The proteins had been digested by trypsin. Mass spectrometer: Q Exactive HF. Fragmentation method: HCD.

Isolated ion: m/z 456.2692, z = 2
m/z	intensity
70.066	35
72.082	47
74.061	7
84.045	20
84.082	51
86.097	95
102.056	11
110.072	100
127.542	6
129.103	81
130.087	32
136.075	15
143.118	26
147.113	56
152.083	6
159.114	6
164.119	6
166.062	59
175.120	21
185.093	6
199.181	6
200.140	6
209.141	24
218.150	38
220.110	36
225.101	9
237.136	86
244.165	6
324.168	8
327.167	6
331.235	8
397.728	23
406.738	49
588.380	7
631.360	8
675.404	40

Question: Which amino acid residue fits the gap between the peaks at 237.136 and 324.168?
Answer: Taking the difference yields 87.032, in agreement with serine (S), residue mass 87.032.

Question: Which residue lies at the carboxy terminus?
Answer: It is lysine (K).

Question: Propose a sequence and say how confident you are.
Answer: VHSVSALAK
Conf.: very high, 99%

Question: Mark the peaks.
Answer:
147.113	y1+
218.150	y2+
331.235	y3+
588.380	y6+
675.404	y7+
406.738	y8++
237.136	b2+
324.168	b3+
129.103	y1-H2O+
130.087	y1-NH3+
200.140	y2-H2O+
397.728	y8-H2O++
209.141	a2+
225.101	internal HS
72.082	imm. V
84.082	imm. K-NH3
86.097	imm. L/I
110.072	imm. H

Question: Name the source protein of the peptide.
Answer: Ubiquitin-conjugating enzyme E2 variant 3 (UEVLD, Q8IX04), residues 408 to 416.

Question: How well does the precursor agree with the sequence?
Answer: The calculated m/z comes out at 456.2691, for an error of +0.3 ppm.

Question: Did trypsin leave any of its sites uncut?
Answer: No missed cleavages.

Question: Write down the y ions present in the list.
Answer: y1, y2, y3, y6, y7 and y8.